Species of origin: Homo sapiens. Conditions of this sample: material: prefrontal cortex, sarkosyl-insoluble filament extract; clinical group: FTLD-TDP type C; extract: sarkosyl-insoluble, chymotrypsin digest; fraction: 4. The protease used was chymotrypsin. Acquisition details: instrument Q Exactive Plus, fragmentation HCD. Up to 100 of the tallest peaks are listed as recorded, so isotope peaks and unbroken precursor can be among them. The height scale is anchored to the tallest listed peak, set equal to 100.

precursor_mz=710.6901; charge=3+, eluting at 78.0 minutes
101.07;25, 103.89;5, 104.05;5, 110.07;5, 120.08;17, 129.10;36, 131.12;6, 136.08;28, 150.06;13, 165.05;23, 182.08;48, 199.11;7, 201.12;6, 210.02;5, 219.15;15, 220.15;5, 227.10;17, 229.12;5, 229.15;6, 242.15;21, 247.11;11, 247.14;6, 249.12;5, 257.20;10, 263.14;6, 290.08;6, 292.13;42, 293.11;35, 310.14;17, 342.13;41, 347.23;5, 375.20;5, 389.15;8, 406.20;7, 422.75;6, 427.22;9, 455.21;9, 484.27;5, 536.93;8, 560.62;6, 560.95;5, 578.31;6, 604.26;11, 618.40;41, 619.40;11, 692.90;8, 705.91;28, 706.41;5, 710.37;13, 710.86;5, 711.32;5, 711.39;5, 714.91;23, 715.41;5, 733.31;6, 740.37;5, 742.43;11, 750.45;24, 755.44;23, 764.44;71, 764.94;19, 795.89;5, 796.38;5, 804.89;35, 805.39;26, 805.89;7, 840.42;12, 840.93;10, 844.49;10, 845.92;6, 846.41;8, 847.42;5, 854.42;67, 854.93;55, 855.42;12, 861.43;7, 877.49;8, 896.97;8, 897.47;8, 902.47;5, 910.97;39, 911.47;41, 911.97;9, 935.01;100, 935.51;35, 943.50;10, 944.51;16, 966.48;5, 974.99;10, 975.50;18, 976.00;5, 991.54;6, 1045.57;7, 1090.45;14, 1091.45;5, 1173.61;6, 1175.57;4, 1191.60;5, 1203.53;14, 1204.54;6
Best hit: KKTFLPEMSEKC(cam)EVLQY
Confidence in the match: 99%
Chemical formula: C95H152N22O29S2
Precursor mass error: -2.5 ppm
Explained intensity: 46%
From protein: NADH dehydrogenase [ubiquinone] 1 alpha subcomplex subunit 10, mitochondrial (NDUFA10, O95299)
Precursor neutral mass: 2129.048 Da
What each peak is: b14++ 854.42, b14++ 13C 854.93, y1 182.08, y2-H2O 292.13, b5 618.40, b15++ 13C 911.47, b15++ 910.97, b2++ 129.10, b13++ 804.89, y2-NH3 293.11, imm Y 136.08, b13++ 13C 805.39, imm Q 101.07, b16++ 13C 975.50, y2 310.14, imm F 120.08, b14++ 13C2 855.42, b5 13C 619.40, b16++ 974.99, b7 844.49, b2 257.20, b15++ 13C2 911.97, internal C(cam)EV 389.15, y3-NH3 406.20, b13++ 13C2 805.89, b14-NH3++ 845.92, b7++ 422.75, imm M 104.05, b10 1191.60, b16++ 13C2 976.00, b16-NH3++ 966.48, b12++ 740.37, b13-NH3++ 796.38, b13-H2O++ 795.89